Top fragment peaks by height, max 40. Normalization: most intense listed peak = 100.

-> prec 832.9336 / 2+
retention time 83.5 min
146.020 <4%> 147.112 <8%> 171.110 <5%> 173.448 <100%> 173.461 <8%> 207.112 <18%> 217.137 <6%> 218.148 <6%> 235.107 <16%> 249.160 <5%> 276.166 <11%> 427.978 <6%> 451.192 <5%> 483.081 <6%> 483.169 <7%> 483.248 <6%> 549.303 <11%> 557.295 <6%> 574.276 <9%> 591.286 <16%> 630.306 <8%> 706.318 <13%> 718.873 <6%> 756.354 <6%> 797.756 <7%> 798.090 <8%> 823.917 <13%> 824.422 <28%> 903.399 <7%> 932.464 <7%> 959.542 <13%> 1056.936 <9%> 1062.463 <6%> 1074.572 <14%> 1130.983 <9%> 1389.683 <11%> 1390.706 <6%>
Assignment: RGYVDDIIKAEETR
Confidence: about even, 60%
Fragment assignments: 276.166 -> y(2) | 557.295 -> b(10)-H2O 2+ | 591.286 -> b(5) | 706.318 -> b(6) | 823.917 -> precursor-H2O 2+ | 824.422 -> precursor-NH3 2+ | 932.464 -> b(8) | 959.542 -> y(8) | 1074.572 -> y(9) | 1389.683 -> b(12)

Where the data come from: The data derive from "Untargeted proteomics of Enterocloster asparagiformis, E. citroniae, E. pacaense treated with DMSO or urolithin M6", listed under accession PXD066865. Sample conditions: material: cell lysate; treatment: vehicle (DMSO); time: 4 h. Protein digestion was performed with trypsin. The mass spectrometer was Orbitrap Fusion.